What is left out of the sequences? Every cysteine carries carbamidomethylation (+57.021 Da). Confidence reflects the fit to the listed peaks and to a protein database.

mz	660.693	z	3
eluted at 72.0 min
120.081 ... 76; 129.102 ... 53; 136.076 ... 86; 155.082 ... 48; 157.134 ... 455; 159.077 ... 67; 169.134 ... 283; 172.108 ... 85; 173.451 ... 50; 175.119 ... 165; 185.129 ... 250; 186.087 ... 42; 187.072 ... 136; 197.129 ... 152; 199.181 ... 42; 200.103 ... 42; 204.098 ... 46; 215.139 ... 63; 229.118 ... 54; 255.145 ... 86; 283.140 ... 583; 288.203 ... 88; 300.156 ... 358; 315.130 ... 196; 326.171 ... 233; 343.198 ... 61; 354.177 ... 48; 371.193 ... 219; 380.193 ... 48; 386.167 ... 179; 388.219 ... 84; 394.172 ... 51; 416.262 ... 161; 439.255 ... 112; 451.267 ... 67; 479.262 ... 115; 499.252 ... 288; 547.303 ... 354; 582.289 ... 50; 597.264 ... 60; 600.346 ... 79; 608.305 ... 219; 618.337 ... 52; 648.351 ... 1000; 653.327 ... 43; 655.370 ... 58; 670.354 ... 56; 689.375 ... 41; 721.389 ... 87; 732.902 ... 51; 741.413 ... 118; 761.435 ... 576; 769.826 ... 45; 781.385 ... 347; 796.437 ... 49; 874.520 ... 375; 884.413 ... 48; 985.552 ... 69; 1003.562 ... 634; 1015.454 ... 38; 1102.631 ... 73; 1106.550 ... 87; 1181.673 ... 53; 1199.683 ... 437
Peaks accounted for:
| m/z | ion |
|---|---|
| 155.08 | int. PG |
| 157.13 | a2 |
| 159.08 | int. DA-CO |
| 169.13 | int. PV-CO |
| 172.11 | int. AQ-CO |
| 175.12 | y1 |
| 185.13 | b2 |
| 186.09 | int. GQ |
| 187.07 | int. DA |
| 197.13 | int. PV |
| 200.10 | int. AQ |
| 215.14 | int. LT |
| 229.12 | int. ID |
| 283.14 | int. QPG |
| 288.20 | y2 |
| 300.16 | b3 |
| 315.13 | int. DAQ |
| 326.17 | int. PVE |
| 343.20 | a4 |
| 354.18 | int. AQPG |
| 371.19 | b4 |
| 380.19 | int. PGQP |
| 416.26 | y3 |
| 439.26 | int. PVEL |
| 479.26 | int. PGQPV |
| 499.25 | b5 |
| 547.30 | y4 |
| 600.35 | y10²⁺ |
| 608.31 | int. PGQPVE |
| 648.35 | y5 |
| 653.33 | b7 |
| 655.37 | y11-H2O²⁺ |
| 732.90 | y13-NH3²⁺ |
| 741.41 | y13²⁺ |
| 761.44 | y6 |
| 781.39 | b8 |
| 796.44 | y14-H2O²⁺ |
| 874.52 | y7 |
| 985.55 | y8-H2O |
| 1003.56 | y8 |
| 1102.63 | y9 |
| 1106.55 | b11 |
| 1181.67 | y10-H2O |
| 1199.68 | y10 |
Putative IDs:
1. AIDAQPGQPVELLTMQLR | 99%
Modified residues: none
Elemental formula: C86H146N24O27S
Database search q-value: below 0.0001
Protein match: Membrane protease subunit, stomatin/prohibitin-like protein (SMUL_0240, A0AA86AKG7)
Residues: 214-231

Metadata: The study covers Sulfurospirillum multivorans and Sulfurospirillum cavolei NBRC 109482. The sample: material: cells; extract: crude extract, short SDS gel cleanup. The protease here was trypsin. Tandem mass spectra were obtained on Orbitrap Fusion by means of HCD fragmentation.